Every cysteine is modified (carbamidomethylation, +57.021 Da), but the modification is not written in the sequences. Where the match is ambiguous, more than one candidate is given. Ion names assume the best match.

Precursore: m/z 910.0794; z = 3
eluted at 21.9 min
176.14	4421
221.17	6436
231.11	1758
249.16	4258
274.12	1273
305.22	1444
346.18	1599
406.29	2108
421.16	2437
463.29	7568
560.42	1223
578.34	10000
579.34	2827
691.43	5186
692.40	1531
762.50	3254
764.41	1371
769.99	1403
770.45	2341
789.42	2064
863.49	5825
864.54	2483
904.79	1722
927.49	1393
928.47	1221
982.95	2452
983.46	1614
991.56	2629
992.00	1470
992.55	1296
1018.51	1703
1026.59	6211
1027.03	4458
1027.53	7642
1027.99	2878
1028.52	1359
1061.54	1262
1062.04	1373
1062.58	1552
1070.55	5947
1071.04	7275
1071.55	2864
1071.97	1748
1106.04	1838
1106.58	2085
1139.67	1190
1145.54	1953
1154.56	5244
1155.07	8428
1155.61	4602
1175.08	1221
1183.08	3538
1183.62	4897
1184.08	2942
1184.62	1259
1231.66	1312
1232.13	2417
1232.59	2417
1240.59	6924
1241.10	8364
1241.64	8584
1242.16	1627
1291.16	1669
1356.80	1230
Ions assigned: 305.22 (y3) | 406.29 (y4) | 463.29 (y5) | 578.34 (y6) | 691.43 (y7) | 762.50 (y8) | 863.49 (y9) | 1026.59 (y10) | 1139.67 (y11) | 927.49 (y17²⁺) | 991.56 (y18²⁺) | 1027.03 (y19²⁺) | 1070.55 (y20²⁺) | 1106.04 (y21²⁺) | 1154.56 (y22²⁺) | 1183.08 (y23²⁺) | 789.42 (y23³⁺) | 1291.16 (y25²⁺) | 249.16 (b2) | 421.16 (b4) | 560.42 (y6-H2O) | 1061.54 (y20-H2O²⁺) | 1145.54 (y22-H2O²⁺) | 1231.66 (y24-H2O²⁺) | 231.11 (b2-H2O) | 221.17 (a2) | 346.18 (b3-H2O or y7²⁺) | 1240.59 (y24²⁺ or y12) | 579.34 (y6 13C) | 692.40 (y7 13C) | 864.54 (y9 13C)
Candidate: FTDGPASAQCNSHDTLYTALDGTTGK
P(correct): 99%
Modified residues: only the fixed ones
Elemental formula: C114H174N32O44S
Precursor error: +3.0 ppm
Intensity explained: 52%
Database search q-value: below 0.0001

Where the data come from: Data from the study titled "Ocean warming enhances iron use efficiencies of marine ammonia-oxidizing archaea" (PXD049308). Taxonomy: Nitrosopumilus maritimus SCM1. The sample: strain: SCM1; material: whole cells; medium: trace metal clean medium with 1 mM ammonia. Proteolysis: trypsin. The mass spectrometer used for acquisition was Orbitrap Fusion. Fragment masses are of low resolution, good to about 0.5 m/z.